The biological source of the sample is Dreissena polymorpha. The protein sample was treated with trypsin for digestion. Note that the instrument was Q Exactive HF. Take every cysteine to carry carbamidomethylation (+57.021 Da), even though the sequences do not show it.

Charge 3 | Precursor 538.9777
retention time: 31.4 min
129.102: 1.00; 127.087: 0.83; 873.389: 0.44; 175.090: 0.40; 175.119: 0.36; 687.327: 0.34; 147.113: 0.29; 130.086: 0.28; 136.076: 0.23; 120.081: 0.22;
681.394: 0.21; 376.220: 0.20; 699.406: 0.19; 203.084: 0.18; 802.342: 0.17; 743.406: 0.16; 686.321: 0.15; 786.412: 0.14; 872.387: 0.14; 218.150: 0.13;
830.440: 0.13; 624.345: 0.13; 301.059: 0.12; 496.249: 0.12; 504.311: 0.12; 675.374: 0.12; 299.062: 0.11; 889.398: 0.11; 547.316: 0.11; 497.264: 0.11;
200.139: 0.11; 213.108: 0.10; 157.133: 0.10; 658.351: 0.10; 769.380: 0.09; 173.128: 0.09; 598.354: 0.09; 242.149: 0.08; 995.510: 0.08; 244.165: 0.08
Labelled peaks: y1 (147.113); y2 (218.150); y4 (376.220); y5 (547.316); y6 (675.374); b6 (598.354); b7 (699.406); y1-H2O (129.102); y1-NH3 (130.086); y2-H2O (200.139); y6-NH3 (658.351); y7-NH3 (786.412); b7-H2O (681.394); a2 (157.133)
Best match: LAKVDATIQQK[Carbamyl]SAAK
Estimated confidence: 0.90
Mods: carbamylation on K11
Formula: C69H123N21O23
Precursor error: +0.7 ppm
Share of listed intensity explained: 38%
From protein: Protein disulfide-isomerase (DPMN_032325, A0A9D4M3R1)
Precursor neutral mass: 1613.911 Da
Order not fixed by the main ion series: L1-A6, I8-Q9, S12-A13